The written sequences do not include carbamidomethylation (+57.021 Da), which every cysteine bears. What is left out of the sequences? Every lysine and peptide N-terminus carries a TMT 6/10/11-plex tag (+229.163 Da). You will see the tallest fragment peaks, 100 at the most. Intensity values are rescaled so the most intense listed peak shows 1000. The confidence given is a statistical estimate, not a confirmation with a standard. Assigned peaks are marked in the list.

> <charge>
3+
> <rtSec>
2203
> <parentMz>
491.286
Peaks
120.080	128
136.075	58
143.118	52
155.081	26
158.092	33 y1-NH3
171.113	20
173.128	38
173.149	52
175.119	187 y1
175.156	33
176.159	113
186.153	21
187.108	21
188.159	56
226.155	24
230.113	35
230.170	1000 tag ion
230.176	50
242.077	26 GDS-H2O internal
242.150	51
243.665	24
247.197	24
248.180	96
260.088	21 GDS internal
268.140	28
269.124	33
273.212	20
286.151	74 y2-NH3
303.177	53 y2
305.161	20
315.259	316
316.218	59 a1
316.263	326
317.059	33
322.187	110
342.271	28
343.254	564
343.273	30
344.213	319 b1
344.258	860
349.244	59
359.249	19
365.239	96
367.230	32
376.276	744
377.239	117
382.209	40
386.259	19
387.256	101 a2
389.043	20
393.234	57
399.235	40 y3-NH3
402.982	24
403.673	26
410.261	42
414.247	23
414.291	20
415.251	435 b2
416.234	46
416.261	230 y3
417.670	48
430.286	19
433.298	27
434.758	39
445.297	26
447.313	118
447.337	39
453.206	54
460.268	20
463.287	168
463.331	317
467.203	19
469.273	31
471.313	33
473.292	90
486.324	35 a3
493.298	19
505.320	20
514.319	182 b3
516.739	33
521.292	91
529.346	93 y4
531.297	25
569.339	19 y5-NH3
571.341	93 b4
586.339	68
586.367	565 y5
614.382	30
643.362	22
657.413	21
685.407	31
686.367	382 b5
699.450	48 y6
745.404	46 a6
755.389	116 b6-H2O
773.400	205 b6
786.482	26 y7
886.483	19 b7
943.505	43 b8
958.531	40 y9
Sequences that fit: {"NAVGDSLGILQR": 0.99}
Monoisotopic mass: 1470.8357 Da
Explained intensity: 42%
Bond coverage: 11 of 11
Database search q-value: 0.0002
Organism: Rattus norvegicus
Observed mass: 1470.836 Da

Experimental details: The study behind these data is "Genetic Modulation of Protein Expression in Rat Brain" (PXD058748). The sample analysed here came from Rattus norvegicus. Experimental condition: material: whole brain. Enzymatic digestion was performed using trypsin. Instrument: Orbitrap Fusion; fragmentation: HCD.